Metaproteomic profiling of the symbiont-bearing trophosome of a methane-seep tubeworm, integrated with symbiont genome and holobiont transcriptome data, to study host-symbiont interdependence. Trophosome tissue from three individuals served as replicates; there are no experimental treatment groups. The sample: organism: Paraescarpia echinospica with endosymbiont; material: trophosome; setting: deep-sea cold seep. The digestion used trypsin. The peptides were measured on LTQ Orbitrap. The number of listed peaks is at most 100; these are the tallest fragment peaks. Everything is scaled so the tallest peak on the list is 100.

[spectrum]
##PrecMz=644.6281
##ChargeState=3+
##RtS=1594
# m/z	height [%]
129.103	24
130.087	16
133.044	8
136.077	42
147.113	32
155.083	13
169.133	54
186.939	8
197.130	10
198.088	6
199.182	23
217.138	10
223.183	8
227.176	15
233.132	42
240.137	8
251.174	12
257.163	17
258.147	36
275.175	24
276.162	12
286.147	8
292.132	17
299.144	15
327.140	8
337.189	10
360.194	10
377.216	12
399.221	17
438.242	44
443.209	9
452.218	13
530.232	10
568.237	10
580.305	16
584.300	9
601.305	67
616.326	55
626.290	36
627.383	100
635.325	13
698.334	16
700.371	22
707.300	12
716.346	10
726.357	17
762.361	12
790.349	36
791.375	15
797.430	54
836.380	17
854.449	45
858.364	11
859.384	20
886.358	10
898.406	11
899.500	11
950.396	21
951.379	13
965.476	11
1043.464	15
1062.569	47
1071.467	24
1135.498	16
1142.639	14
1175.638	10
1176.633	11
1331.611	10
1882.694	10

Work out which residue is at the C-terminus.
The residue is lysine (K).

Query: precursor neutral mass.
1930.862 Da = 3 × (m/z − 1.00728).

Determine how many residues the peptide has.
Residue count: 15.

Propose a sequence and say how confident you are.
M(ox)IERDEC(cam)QGPVYYQK (0.99)

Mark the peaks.
147.11  y1+
275.18  y2+
438.24  y3+
601.31  y4+
700.37  y5+
797.43  y6+
399.22  y6++
854.45  y7+
836.38  y13++
790.35  b6+
950.40  b7+
568.24  b9++
129.10  y1-H2O+
130.09  y1-NH3+
257.16  y2-H2O+
258.15  y2-NH3+
965.48  y8-NH3+
197.13  b2-CH4SO+
1071.47  b9-CH4SO+
233.13  a2+
360.19  PVY internal
133.04  immonium C(cam)
136.08  immonium Y

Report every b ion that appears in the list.
b6, b7 and b9.